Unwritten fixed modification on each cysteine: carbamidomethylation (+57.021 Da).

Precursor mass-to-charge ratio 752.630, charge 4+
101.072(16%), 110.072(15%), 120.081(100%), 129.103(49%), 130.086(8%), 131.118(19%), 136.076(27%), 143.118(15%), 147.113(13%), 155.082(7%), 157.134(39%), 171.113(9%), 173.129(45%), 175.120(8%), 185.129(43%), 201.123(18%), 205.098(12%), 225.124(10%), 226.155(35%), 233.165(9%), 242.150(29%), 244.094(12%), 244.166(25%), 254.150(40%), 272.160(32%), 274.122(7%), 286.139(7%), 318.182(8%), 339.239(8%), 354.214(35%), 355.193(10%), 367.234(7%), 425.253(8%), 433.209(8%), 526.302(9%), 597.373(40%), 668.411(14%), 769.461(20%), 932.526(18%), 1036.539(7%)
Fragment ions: 120.081: immonium F, 129.103: y1-H2O, 173.129: int(SL-CO), 185.129: b2, 254.150: b3-H2O, 597.373: y5, 157.134: a2, 354.214: y3-H2O, 226.155: y2-H2O, 272.160: b3, 242.150: y4-NH3²⁺, 136.076: immonium Y, 244.166: y2, 769.461: y7, 201.123: int(SL), 932.526: y8, 101.072: immonium Q, 143.118: int(GL-CO), 110.072: immonium H, 668.411: y6, 147.113: y1, 244.094: int(DQ), 205.098: int(FG), 171.113: int(GL), 433.209: int(FGLD), 130.086: y1-NH3, 425.253: int(APKQ), 318.182: int(LFG), 367.234: b4-H2O, 286.139: int(GLD)
Sequence: LASLFGLDQAAAGHGN[Deamidated]EFFQYTAPKQPK - tentative or LASLFGLDQ[Deamidated]AAAGHGNEFFQYTAPKQPK - speculative or LASLFGLDQAAAGHGNEFFQ[Deamidated]YTAPKQPK - speculative
From protein: FK506-binding protein 15 (FKBP15, Q5T1M5)
Residues: 21-48
Protein's organism: Homo sapiens
Precursor neutral mass: 3006.491 Da

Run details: The biological source of the sample is Homo sapiens. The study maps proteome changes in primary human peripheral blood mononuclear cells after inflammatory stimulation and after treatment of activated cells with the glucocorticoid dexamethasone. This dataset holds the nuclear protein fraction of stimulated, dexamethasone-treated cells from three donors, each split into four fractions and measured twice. Sample conditions: material: peripheral blood mononuclear cells; treatment: inflammatory stimulation plus dexamethasone; extract: nuclear proteins; method: Q Exactive LC-MS/MS. Proteolysis was carried out with trypsin. Fragmented by HCD.